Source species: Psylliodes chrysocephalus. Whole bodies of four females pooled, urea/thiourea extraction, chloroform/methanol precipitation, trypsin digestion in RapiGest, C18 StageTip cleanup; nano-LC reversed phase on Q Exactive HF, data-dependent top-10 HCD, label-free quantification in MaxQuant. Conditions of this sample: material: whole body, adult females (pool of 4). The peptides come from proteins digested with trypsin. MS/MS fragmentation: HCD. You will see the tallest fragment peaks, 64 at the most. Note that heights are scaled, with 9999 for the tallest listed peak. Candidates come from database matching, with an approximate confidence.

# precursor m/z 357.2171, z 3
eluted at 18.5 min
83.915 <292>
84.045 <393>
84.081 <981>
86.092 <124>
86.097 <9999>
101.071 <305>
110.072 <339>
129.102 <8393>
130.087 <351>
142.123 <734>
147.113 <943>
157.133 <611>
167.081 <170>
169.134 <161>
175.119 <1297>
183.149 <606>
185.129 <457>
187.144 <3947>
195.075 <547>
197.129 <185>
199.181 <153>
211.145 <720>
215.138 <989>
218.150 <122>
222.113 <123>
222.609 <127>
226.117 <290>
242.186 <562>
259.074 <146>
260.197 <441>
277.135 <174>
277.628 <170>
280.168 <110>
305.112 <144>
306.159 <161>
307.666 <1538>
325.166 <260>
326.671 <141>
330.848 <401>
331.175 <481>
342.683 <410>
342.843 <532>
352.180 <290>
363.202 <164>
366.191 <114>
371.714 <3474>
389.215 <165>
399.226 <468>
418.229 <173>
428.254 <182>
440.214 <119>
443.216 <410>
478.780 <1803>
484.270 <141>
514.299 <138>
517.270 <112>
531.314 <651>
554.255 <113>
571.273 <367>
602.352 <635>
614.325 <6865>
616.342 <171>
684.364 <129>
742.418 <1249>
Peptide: ITIKPQVDR (0.99)
Molecular formula: C47H84N14O14
Matched intensity: 61%
Source protein: Adenosylhomocysteinase (PSYICH_LOCUS6316, A0A9P0CPD8)
Organism: Psylliodes chrysocephalus
Neutral mass: 1068.629 Da
Order not fixed by the main ion series: V7-D8
Annotation: 84.045 = immonium Q-NH3, 84.081 = immonium K-NH3, 86.097 = immonium L/I, 101.071 = immonium Q, 175.119 = y1, 187.144 = a2, 197.129 = b2-H2O, 215.138 = b2, 226.117 = int(PQ), 242.186 = int(IK), 307.666 = y5^2, 363.202 = y6-NH3^2, 371.714 = y6^2, 389.215 = y3, 428.254 = y7^2, 440.214 = int(PQVD), 478.780 = y8^2, 517.270 = y4, 614.325 = y5, 742.418 = y6